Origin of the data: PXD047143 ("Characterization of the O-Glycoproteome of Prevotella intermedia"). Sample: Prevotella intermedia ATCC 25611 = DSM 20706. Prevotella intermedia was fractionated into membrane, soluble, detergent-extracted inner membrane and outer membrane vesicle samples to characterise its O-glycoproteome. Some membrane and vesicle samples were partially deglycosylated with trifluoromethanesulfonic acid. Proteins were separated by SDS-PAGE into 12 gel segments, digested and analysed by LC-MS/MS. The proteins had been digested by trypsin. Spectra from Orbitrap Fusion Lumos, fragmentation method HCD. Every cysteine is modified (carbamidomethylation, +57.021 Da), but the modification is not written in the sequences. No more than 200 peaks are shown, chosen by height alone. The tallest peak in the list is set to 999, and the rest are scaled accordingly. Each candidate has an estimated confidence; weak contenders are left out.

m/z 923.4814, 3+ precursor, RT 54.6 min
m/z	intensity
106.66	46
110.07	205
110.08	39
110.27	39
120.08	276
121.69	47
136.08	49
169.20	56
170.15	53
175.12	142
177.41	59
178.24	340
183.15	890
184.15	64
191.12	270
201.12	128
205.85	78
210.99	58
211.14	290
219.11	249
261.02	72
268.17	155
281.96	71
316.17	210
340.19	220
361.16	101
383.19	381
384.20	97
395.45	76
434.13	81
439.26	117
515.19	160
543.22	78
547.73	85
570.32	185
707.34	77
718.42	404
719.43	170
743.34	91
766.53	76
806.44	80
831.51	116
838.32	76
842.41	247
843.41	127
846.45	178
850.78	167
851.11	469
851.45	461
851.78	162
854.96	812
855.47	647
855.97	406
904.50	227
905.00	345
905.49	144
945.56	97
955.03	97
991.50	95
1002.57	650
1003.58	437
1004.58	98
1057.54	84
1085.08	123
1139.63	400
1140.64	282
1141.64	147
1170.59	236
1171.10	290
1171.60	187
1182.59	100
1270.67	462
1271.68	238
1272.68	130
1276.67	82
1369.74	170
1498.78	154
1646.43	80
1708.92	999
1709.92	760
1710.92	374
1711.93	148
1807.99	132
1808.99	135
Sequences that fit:
#1 AFPIGDCTVVPIEVMHGNLPILGYR, 99%
Modified residues: only the fixed ones | Molecular formula: C126H198N32O34S2 | Theoretical neutral mass: 2767.4190 Da | Matched intensity: 79% | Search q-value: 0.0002 | Neutral mass: 2767.422 Da | Order not shown by the fragments: A1-F2, G5-V9, I12-E13, V14-M15, P20-Y24
Assignments: 110.07 immonium H; 120.08 immonium F; 136.08 immonium Y; 175.12 y1; 183.15 internal PI-CO; 184.15 internal PI-CO+i; 191.12 a2; 201.12 internal TV; 211.14 internal PI; 219.11 b2; 268.17 internal PIG; 316.17 b3; 340.19 internal PIE; 361.16 internal CTV; 383.19 internal PIGD; 384.20 internal PIGD+i; 434.13 internal GDCT; 439.26 internal VPIE; 543.22 internal PIGDC; 570.32 y10(2+); 718.42 y6; 719.43 y6+i; 806.44 y14(2+); 831.51 y7; 846.45 y15-NH3(2+); 850.78 y23(3+); 851.11 y23(3+)+i; 851.45 y23(3+)+2i; 851.78 y23(3+)+3i; 854.96 y15(2+); 855.47 y15(2+)+i; 855.97 y15(2+)+2i; 904.50 y16(2+); 905.00 y16(2+)+i; 945.56 y8; 1002.57 y9; 1003.58 y9+i; 1004.58 y9+2i; 1139.63 y10; 1140.64 y10+i; 1141.64 y10+2i; 1170.59 y21(2+); 1171.10 y21(2+)+i; 1171.60 y21(2+)+2i; 1369.74 y12; 1708.92 y15; 1709.92 y15+i; 1710.92 y15+2i; 1711.93 y15+3i; 1807.99 y16; 1808.99 y16+i